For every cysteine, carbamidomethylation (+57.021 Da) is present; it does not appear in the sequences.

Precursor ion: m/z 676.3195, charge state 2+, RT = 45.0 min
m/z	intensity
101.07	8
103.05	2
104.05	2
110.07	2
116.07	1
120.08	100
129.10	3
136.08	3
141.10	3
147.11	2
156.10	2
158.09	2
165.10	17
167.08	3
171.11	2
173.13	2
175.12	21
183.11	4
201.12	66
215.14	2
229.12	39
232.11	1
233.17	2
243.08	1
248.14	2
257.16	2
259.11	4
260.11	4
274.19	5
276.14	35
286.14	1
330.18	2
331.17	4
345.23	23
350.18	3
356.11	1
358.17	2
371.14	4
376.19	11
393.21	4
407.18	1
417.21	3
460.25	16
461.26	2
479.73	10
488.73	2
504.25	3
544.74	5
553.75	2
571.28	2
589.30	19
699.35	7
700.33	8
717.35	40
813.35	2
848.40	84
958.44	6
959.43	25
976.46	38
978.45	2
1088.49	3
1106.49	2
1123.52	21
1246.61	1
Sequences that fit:
#1 DLFQMQEDAVR (0.99)
Modified residues: none
Elemental formula: C57H90N16O20S
Matched intensity: 87%
Neutral mass: 1350.624 Da
Order not fixed by the main ion series: D1-L2
Annotated peaks: [(175.12, "y1 +R"), (274.19, "y2 +V"), (345.23, "y3 +A"), (460.25, "y4 +D"), (589.30, "y5 +E"), (717.35, "y6 +Q"), (848.40, "y7 +M"), (976.46, "y8 +Q"), (488.73, "y8²⁺"), (1123.52, "y9 +F"), (229.12, "b2 +DL"), (376.19, "b3 +F"), (504.25, "b4 +Q"), (158.09, "y1-NH3"), (257.16, "y2-NH3"), (699.35, "y6-H2O"), (700.33, "y6-NH3"), (350.18, "y6-H2O²⁺"), (958.44, "y8-H2O"), (959.43, "y8-NH3"), (479.73, "y8-H2O²⁺"), (1106.49, "y9-NH3"), (553.75, "y9-NH3²⁺"), (358.17, "b3-H2O"), (201.12, "a2"), (171.11, "AV internal"), (232.11, "QM-CO internal"), (248.14, "FQ-CO internal"), (260.11, "QM internal"), (276.14, "FQ internal"), (286.14, "DAV internal"), (407.18, "FQM internal"), (101.07, "imm(Q)"), (104.05, "imm(M)"), (120.08, "imm(F)")]

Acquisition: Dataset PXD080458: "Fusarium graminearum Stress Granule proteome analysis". Derived from Fusarium graminearum. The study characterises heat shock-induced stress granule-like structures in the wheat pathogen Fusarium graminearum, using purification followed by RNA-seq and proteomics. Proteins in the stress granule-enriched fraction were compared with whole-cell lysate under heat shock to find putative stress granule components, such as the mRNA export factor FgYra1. Sample conditions: extract: stress granule-enriched fraction. Protease for the digest: trypsin. Instrument = Q Exactive.